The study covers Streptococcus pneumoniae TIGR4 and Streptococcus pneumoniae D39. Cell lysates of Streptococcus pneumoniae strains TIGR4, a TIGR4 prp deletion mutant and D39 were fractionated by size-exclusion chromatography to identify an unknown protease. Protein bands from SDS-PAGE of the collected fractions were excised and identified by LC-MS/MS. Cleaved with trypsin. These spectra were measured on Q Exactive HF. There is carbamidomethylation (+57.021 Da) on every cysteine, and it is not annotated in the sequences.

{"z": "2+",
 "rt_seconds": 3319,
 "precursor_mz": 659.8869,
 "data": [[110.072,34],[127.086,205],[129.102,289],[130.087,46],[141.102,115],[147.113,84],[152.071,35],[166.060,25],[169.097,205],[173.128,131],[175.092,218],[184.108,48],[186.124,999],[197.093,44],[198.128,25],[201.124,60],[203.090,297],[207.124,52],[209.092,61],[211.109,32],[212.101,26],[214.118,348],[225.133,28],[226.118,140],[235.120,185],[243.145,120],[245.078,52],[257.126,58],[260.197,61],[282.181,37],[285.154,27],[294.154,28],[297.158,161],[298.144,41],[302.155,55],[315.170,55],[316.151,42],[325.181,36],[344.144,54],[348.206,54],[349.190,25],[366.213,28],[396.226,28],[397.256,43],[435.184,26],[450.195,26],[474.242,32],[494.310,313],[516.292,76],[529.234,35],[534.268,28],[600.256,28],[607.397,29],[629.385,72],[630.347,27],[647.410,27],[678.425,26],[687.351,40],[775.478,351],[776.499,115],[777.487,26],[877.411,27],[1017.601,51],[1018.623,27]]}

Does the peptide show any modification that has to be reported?
Nope.

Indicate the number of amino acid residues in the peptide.
12 residues.

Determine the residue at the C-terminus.
Lysine [K].

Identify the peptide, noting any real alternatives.
  AMVNKPALPHLK [99%]

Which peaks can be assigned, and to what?
m/z 775.48: y7
m/z 494.31: y4
m/z 129.10: y1-H2O
m/z 175.09: a2
m/z 147.11: y1
m/z 516.29: int. PALPH
m/z 260.20: y2
m/z 302.16: b3
m/z 348.21: int. LPH
m/z 130.09: y1-NH3
m/z 397.26: y3
m/z 282.18: int. PAL
m/z 110.07: Imm-H
m/z 607.40: y5
m/z 678.43: y6